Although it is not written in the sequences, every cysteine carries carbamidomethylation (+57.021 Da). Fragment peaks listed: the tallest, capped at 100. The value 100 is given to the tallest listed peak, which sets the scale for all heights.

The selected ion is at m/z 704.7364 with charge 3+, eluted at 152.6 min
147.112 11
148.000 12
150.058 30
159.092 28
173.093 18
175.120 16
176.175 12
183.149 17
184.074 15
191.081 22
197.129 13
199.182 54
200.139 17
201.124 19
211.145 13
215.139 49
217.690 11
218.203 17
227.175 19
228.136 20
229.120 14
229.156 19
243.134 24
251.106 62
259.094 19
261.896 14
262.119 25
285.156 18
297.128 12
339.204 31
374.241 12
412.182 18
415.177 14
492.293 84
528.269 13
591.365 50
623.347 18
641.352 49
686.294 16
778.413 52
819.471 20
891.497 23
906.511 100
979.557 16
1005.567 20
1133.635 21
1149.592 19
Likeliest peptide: LLGEEVPLQQVSDIVGFLR
Posterior probability: 99%
Elemental formula: C96H158N24O29 | Calculated mass: 2111.1627 Da | Error: +11.7 ppm | Bonds covered: 9 of 18 | From protein: Protein farnesyltransferase subunit beta (NEMVEDRAFT_v1g161979, A7RRP9) | Position in protein: 93-111 | Protein's organism: Nematostella vectensis | Measured neutral mass: 2111.187 Da | Order taken from the database: G3-V6, P7-Q9, D13-I14, G16-L18
Peak labels: 175.120 = y1+ | 199.182 = a2+ | 227.175 = b2+ | 339.204 = int. PLQ | 492.293 = y4+ | 591.365 = y5+ | 623.347 = b6-H2O+ | 641.352 = b6+ | 819.471 = y7+ | 906.511 = y8+ | 979.557 = b9+ | 1005.567 = y9+ | 1133.635 = y10+

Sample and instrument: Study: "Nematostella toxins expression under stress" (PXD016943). Source organism: Nematostella vectensis. The digest was prepared with trypsin. Setup: Q Exactive, HCD.